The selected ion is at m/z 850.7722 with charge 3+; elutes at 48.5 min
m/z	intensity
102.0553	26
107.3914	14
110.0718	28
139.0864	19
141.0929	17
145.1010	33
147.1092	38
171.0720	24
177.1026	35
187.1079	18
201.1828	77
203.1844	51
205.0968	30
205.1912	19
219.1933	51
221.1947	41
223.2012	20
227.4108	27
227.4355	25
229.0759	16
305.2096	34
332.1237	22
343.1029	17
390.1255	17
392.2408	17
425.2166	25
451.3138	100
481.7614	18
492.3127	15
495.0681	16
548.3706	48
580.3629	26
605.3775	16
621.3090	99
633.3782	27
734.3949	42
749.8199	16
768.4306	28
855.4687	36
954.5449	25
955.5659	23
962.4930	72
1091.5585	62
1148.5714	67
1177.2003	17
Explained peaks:
451.3138: y1
580.3629: y2
768.4306: y4
855.4687: y5
954.5449: y6
392.2408: b1
621.3090: b3
734.3949: b4
962.4930: b6
1091.5585: b7
1148.5714: b8
102.0553: immonium E
305.2096: intact tag
What it could be:
- [+304.2054]-SNDIDLEGFDSVVSSTEK[+304.2054] (very strong)
Chemical formula: C95[13C]14H176N26[15N]2O41
Mass error: -0.4 ppm
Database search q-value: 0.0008
Observed mass: 2549.295 Da

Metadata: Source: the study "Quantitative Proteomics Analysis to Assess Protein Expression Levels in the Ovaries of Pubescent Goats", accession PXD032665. The material is from Capra hircus. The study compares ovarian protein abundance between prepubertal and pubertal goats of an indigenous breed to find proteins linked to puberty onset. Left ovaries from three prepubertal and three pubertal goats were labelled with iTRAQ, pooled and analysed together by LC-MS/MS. Sample details: strain: Anhui white goat; material: ovary; itraq mix: prepubertal and pubertal ovaries. Digestion was done with trypsin. The peptides were measured on Q Exactive HF.